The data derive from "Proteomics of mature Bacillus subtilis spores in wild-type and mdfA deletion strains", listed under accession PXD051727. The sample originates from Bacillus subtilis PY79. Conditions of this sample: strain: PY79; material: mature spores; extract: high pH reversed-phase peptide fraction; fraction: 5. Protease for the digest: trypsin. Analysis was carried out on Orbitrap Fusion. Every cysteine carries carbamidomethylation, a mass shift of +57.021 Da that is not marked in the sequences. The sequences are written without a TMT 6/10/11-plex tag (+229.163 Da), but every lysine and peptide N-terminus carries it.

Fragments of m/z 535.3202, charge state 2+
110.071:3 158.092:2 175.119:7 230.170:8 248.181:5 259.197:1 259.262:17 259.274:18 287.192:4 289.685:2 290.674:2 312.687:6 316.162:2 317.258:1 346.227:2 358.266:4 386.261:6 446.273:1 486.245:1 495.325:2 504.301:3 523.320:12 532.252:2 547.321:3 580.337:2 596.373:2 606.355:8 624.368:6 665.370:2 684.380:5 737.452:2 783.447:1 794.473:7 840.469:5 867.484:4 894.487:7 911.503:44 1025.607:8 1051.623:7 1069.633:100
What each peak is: H immonium = 110.071 | y1-NH3 = 158.092 | y1 = 175.119 | tag ion = 230.170 | a1 = 259.197 | b1 = 287.192 | b4^2+ = 312.687 | y3-NH3 = 316.162 | a2 = 358.266 | b2 = 386.261 | y4 = 446.273 | a3 = 495.325 | b3 = 523.320 | y5 = 547.321 | a4 = 596.373 | b4-H2O = 606.355 | b4 = 624.368 | y6 = 684.380 | b5 = 737.452 | y7 = 783.447 | b6 = 794.473 | precursor = 1069.633
Proposed peptide: GVHTLGTR, 0.99
Modifications: only the fixed ones; Formula: C43[13C]4H81N14[15N]O13; Precursor error: +1.5 ppm; Matched intensity: 59%; Bond coverage: 7 of 7; Protein match: Cysteine desulfurase SufS (sufS, O32164); Taxon: Bacillus subtilis; Order taken from the database: none